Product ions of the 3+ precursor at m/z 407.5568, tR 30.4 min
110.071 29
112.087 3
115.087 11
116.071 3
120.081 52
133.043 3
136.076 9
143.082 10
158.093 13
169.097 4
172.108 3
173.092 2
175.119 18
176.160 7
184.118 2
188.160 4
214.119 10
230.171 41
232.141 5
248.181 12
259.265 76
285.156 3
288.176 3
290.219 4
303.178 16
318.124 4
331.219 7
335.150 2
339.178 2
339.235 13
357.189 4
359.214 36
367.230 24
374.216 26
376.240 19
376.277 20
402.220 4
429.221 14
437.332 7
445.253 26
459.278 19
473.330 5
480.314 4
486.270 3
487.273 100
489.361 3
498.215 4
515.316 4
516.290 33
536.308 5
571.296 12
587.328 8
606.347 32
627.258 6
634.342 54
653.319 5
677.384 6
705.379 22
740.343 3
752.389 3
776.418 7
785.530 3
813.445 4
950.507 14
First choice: [TMT6plex]-EQFAAAAAGR
ID confidence: 99%
Calculated monoisotopic mass: 1219.6512 Da
Matched intensity: 62%
Backbone bonds with an ion: 9 of 9
Species: Bacillus subtilis
Measured neutral mass: 1219.649 Da
Matched peaks:
175.119: y1
232.141: y2
303.178: y3
374.216: y4
445.253: y5
516.290: y6
587.328: y7
359.214: b1
487.273: b2
634.342: b3
705.379: b4
776.418: b5
158.093: y1-NH3
357.189: y4-NH3
331.219: a1
459.278: a2
606.347: a3
677.384: a4
115.087: AA-CO internal
143.082: AA internal
214.119: AAA internal
285.156: AAAA internal
112.087: R-NH3 immonium
120.081: F immonium
230.171: tag ion

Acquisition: Material from Bacillus subtilis PY79 was analysed. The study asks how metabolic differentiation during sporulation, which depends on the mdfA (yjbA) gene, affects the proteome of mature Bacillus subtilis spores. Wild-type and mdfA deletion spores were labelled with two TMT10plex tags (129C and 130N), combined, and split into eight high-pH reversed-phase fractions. Conditions of this sample: strain: PY79; material: mature spores; extract: high pH reversed-phase peptide fraction; fraction: 4. The protein sample was treated with trypsin for digestion. MS used: Orbitrap Fusion.